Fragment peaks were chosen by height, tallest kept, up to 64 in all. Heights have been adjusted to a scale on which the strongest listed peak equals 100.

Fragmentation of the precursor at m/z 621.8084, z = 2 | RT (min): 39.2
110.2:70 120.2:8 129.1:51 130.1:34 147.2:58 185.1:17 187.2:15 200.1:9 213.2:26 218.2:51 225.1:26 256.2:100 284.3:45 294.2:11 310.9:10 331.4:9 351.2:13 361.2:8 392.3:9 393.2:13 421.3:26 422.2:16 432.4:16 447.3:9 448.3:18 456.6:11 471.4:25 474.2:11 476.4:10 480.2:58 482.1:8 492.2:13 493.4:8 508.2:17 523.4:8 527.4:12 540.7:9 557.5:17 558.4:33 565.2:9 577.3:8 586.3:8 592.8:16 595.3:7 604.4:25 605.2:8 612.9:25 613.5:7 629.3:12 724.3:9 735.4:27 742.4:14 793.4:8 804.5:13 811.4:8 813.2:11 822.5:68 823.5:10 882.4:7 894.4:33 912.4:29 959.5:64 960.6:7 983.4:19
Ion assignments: 147.2 -> y1; 218.2 -> y2; 331.4 -> y3; 432.4 -> y4; 735.4 -> y7; 822.5 -> y8; 959.5 -> y9; 284.3 -> b2; 421.3 -> b3; 508.2 -> b4; 595.3 -> b5; 811.4 -> b7; 912.4 -> b8; 129.1 -> y1-H2O; 200.1 -> y2-H2O; 804.5 -> y8-H2O; 577.3 -> b5-H2O; 793.4 -> b7-H2O; 894.4 -> b8-H2O; 256.2 -> a2; 393.2 -> a3; 480.2 -> y9++ or a4; 612.9 -> precursor-H2O++; 110.2 -> imm. H; 823.5 -> y8 isotope; 960.6 -> y9 isotope
Suggested sequence: (+26)-AWHSSSETIAK
Est. probability: 80%
Could also be: -
Measured neutral mass: 1241.602 Da

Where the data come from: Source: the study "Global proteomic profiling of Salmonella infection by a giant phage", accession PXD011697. Organism(s): Salmonella phage SPN3US. Conditions of this sample: material: cells; medium: M9CA medium with glucose. Protease: trypsin. Source instrument: Orbitrap Fusion Lumos. MS2 resolution: low (0.5 m/z tolerance).